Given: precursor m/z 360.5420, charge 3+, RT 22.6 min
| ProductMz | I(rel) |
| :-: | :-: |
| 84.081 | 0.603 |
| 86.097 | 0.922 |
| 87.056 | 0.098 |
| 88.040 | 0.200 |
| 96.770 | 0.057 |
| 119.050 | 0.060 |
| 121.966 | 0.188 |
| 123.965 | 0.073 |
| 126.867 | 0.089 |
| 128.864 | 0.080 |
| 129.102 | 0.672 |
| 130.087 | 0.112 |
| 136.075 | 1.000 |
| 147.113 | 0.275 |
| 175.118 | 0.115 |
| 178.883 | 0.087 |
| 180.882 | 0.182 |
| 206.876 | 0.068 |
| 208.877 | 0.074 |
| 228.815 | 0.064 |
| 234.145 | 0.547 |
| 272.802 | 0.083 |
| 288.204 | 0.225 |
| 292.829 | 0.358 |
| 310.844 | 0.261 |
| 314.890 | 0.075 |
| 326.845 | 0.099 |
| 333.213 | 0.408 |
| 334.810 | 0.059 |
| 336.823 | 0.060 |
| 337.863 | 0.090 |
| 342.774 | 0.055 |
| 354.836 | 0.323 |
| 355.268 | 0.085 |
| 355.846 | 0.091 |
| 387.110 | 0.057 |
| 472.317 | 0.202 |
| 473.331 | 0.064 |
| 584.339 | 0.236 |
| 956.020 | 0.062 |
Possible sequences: {"KLINDYVSK": "98%"}
Modifications: none
Formula: C49H82N12O15
Monoisotopic mass: 1078.6023 Da
Matched intensity: 61%
Bond coverage: 5 of 8
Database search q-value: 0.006
Observed mass: 1078.604 Da
Order not fixed by the main ion series: K1-I3, N4-D5
Ions assigned: y1 147.113, y2 234.145, y3 333.213, b3 355.268, b5 584.339, y1-H2O 129.102, y1-NH3 130.087, imm. K-NH3 84.081, imm. L/I 86.097, imm. N 87.056, imm. D 88.040, imm. Y 136.075

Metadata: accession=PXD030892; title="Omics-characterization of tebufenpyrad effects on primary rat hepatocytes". Species: Rattus norvegicus. Conditions of this sample: treatment: vehicle (DMSO); dose: 0 µM (1% DMSO); time: 24 h. Protein digestion was performed with trypsin. Spectra were acquired on Q Exactive.